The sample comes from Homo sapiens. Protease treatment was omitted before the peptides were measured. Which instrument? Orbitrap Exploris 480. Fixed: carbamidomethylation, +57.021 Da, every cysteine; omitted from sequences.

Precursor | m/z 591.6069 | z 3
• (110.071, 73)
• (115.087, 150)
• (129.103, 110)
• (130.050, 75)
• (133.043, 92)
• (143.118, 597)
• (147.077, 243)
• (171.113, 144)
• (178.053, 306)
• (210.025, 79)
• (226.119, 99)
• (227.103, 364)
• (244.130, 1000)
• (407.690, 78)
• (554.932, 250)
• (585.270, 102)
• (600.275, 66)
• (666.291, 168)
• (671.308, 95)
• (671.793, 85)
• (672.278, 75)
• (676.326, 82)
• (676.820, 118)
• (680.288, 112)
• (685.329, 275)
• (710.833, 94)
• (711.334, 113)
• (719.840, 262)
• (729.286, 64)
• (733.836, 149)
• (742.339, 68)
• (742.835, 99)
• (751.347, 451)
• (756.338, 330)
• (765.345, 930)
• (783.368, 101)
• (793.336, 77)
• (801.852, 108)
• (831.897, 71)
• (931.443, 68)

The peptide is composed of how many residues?
The peptide has 15 residues.

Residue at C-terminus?
Q, that is, glutamine.

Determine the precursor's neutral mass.
1771.799 Da. Working: subtract the proton mass 1.00728 from the m/z, then multiply by 3.

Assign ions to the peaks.
mz,ion
147.077,y1
244.130,y2
931.443,y8
671.308,y11 2+
801.852,y13 2+
171.113,b2
729.286,b6
585.270,b10 2+
685.329,b12 2+
765.345,b13 2+
130.050,y1-NH3
226.119,y2-H2O
227.103,y2-NH3
793.336,y13-NH3 2+
676.326,b12-H2O 2+
676.820,b12-NH3 2+
756.338,b13-H2O 2+
143.118,a2
110.071,imm. H
133.043,imm. C(cam)

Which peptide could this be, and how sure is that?
  GITCHCINGRLSCPQ - 99%

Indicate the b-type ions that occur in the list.
b2, b6, b10, b12 and b13.

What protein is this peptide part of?
Mucin-6 (MUC6, Q6W4X9), residues 741 to 755.

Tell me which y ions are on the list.
y1, y2, y8, y11 and y13.

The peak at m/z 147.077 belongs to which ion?
Peak m/z 147.077 -> y1: the last residue (Q), charge 1+.